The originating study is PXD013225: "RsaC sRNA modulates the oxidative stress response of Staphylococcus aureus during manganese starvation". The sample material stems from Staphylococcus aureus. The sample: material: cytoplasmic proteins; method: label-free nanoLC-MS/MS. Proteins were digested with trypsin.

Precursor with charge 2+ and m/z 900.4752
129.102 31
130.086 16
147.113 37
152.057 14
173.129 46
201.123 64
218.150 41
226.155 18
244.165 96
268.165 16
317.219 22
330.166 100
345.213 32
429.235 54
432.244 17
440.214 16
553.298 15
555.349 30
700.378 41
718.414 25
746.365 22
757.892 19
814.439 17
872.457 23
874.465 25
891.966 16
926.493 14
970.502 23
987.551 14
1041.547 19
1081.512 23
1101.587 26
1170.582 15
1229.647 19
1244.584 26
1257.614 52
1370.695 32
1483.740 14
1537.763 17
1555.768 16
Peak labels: y1 +K (147.113), y2 +A (218.150), y3 +V (317.219), y4 +D (432.244), y7 +NAE (746.365), y8 +K (874.465), y9 +L (987.551), y10 +N (1101.587), y11 +Q (1229.647), y13^2 +GL (700.378), y14^2 +D (757.892), y15^2 +I (814.439), b9 (926.493), b14 (1483.740), y1-H2O (129.102), y1-NH3 (130.086), y2-NH3 (201.123), b3-H2O (268.165), b5-H2O (440.214), b6-H2O (553.298), parent-NH3^2 (891.966)
Peptide call: ATIDGLQNLKNAEDVAK (confidence 99%)
Share of listed intensity explained: 43% | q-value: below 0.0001 | Protein match: Small ribosomal subunit protein uS5 (rpsE, P66578) | Location: 139-155 | Observed mass: 1798.936 Da
Another precursor seems to contribute: SIEVISEAHDYPITPK/2 at m/z 899.97, with y2 (244.165), b3 (330.166), y3 (345.213), b4 (429.235), y5 (555.349), y6 (718.414), y8 (970.502), b10 (1081.512), y10 (1170.582), b11 (1244.584), y11 (1257.614), y12 (1370.695), b14 (1555.768)